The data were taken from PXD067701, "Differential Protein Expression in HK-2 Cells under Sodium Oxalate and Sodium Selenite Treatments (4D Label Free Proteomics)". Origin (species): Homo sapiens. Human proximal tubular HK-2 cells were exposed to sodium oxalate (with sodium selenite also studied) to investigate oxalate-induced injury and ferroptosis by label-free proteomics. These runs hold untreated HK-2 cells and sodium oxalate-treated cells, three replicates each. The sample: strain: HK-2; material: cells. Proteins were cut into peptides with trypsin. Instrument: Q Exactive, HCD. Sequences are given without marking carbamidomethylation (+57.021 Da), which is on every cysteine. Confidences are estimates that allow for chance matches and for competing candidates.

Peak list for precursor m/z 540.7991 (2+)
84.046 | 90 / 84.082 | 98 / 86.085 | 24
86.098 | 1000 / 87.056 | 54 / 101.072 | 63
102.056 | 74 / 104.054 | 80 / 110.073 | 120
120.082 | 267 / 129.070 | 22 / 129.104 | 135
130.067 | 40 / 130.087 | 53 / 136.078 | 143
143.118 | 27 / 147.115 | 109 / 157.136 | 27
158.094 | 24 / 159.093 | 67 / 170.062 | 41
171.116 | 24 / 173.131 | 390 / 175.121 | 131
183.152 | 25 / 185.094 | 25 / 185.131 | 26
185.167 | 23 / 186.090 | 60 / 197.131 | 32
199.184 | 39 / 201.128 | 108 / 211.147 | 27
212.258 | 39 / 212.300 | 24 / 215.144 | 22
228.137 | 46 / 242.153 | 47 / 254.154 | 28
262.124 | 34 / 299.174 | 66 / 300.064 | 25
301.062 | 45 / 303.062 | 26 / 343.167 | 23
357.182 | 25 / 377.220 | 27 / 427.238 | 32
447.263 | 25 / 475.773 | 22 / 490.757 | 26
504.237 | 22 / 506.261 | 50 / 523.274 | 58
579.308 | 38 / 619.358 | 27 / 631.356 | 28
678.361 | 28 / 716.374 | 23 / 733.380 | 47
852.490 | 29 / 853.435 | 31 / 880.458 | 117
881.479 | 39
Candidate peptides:
- SIFNIEMVK (0.90)
Error: +14.0 ppm | Cleavages seen: 6 of 8 | Species: Homo sapiens | Peptide ends: one end was not made by the enzyme | Residues the ladder does not order: S1-I2, M7-V8
Fragment matches: immonium K-17 at 84.082 | immonium L/I at 86.098 | immonium N at 87.056 | immonium E at 102.056 | immonium M at 104.054 | immonium F at 120.082 | y1-17 at 130.087 | y1 at 147.115 | a2 at 173.131 | y3 at 377.220 | y4 at 506.261 | y5 at 619.358 | y6-17 at 716.374 | y6 at 733.380 | y7 at 880.458